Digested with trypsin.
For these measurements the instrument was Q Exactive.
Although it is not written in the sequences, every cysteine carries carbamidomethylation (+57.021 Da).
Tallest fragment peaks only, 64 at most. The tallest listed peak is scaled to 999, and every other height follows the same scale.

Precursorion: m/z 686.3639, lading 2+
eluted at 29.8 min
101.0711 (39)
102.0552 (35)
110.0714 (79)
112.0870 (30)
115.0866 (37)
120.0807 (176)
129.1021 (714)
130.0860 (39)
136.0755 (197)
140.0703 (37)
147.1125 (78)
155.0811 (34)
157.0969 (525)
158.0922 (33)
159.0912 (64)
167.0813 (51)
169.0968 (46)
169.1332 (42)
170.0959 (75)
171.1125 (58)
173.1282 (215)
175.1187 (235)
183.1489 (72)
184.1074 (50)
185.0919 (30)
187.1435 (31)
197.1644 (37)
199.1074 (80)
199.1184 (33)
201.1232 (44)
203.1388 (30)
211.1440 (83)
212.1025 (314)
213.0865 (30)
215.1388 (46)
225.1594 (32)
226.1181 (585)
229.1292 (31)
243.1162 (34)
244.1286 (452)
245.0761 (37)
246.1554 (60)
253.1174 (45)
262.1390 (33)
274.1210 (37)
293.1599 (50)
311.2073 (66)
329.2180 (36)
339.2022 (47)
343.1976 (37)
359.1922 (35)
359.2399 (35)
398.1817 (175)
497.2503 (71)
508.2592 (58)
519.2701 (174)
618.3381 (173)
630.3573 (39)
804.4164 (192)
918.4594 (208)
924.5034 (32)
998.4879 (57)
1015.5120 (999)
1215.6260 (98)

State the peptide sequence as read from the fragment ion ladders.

Converting the precursor at m/z 686.3639 (2+) to neutral mass gives 1370.713 Da.

y series (read from the C-terminus; start 19.018, water plus a proton):
y1 175.1187: +156.1009 = R
y2 246.1554: +71.0367 = A
y3 359.2399: +113.0845 = L/I
y4 519.2701: +160.0302 = C(+57.02)
y5 618.3381: +99.0680 = V
y6 804.4164: +186.0783 = W
y7 918.4594: +114.0430 = N
y8 1015.5120: +97.0526 = P
y10 1215.6260: +200.1140 = a gap consistent with L/I + S, or T + V
What remains between the final y ion and the whole peptide (MH+)? 156.09 = a gap consistent with R, or G + V

Series: b; read from: N-terminus; start: a proton (1.007):
b ion 157.0969: +156.0896 = a gap consistent with R, or G + V
b ion 244.1286: +87.0317 = S

Joining the ladders at b 244.1286 and y 1015.5120: 113.09 = L/I

Partial sequence: [156.0896]SLPNWVCLAR. Each L may be isoleucine.

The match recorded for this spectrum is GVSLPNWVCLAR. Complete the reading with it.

The gap of 156.0896 is GV, calculated 156.090.
Peptide mass: 1370.713 Da (calculated).

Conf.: 99%
Labelled peaks: {"y1": 175.1187, "y2": 246.1554, "y3": 359.2399, "y4": 519.2701, "y5": 618.3381, "y6": 804.4164, "y7": 918.4594, "y8": 1015.5120, "y8^2+": 508.2592, "y10": 1215.6260, "b2": 157.0969, "b3": 244.1286, "y1-NH3": 158.0922, "y2-NH3": 229.1292, "y8-NH3": 998.4879, "b3-H2O": 226.1181, "b4-H2O": 339.2022, "a2": 129.1021, "SL-CO internal": 173.1282, "LP-CO internal": 183.1489, "PN-CO internal": 184.1074, "SL internal": 201.1232, "LP internal": 211.1440, "PN internal": 212.1025, "CL internal": 274.1210, "PNW internal": 398.1817, "PNWV internal": 497.2503, "R-NH3 immonium": 112.0870, "W immonium": 159.0912}